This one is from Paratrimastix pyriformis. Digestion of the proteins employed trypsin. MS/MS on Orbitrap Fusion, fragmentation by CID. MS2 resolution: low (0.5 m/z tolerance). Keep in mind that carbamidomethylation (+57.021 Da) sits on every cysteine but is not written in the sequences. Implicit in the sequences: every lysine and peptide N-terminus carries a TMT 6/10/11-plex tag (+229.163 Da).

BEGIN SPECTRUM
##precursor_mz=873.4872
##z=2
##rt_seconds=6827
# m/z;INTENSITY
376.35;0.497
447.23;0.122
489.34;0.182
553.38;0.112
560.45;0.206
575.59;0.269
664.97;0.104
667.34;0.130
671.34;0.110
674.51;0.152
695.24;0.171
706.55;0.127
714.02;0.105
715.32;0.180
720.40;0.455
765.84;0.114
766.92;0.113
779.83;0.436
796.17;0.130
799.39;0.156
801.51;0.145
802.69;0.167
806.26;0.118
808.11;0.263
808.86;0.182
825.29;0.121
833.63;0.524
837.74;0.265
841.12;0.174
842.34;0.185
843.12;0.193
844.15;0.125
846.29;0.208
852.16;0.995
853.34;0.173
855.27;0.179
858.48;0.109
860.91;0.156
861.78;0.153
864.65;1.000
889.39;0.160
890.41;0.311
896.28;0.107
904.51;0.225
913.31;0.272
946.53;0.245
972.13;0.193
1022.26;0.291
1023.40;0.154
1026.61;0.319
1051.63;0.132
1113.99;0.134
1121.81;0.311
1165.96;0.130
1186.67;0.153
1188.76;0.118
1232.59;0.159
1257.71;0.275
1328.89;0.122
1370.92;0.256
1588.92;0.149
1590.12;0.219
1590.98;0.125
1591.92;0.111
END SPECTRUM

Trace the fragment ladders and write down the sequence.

In neutral form, the 2+ precursor at m/z 873.4872 has a mass of 1744.960 Da.

With water plus a proton (19.018) as the starting point, the y ladder from the C-terminus reads:
y1 376.35: +357.33 = K(+229.16)
y2 489.34: +112.99 = L/I
y3 560.45: +71.11 = A
y4 720.40: +159.95 = C(+57.02)
y5 833.63: +113.23 = L/I
y6 904.51: +70.88 = A
y7 1051.63: +147.12 = F
y8 1165.96: +114.33 = N
y9 1328.89: +162.93 = Y
From the last y ion to the intact peptide (MH+): 417.08 = perhaps G + M, or S + T, after taking off the terminal +229.16 (order unknown)

b ladder, read from the N-terminal end, beginning with a proton (1.007):
b 695.24: +694.23 = a gap that this step does not resolve
b 842.34: +147.10 = F
b 1026.61: +184.27 = perhaps A + L/I, or P + S (order unknown)
b 1186.67: +160.06 = C(+57.02)
b 1257.71: +71.04 = A
b 1370.92: +113.21 = L/I
Subtracting water and the last b ion from MH+: 357.04 = K(+229.16)

What the steps support is [417.08 Da]YNFALCALK; they leave the rest open. I and L are not distinguished.

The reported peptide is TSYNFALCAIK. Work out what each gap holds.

The gap of 417.08 is [TMT6plex]-TS, calculated 417.243.
The whole peptide comes to 1744.959 Da, against 1744.960 measured.

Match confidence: very strong, 99%
Peak annotations:
mz,ion
864.65,prec-H2O^2
833.63,y5
376.35,y1
720.40,y4
1026.61,b7
1257.71,b9
1370.92,b10
904.51,y6
560.45,y3
842.34,b5
489.34,y2
695.24,b4
1186.67,b8
1051.63,y7
667.34,a4
1165.96,y8
1328.89,y9
553.38,a3
664.97,y9^2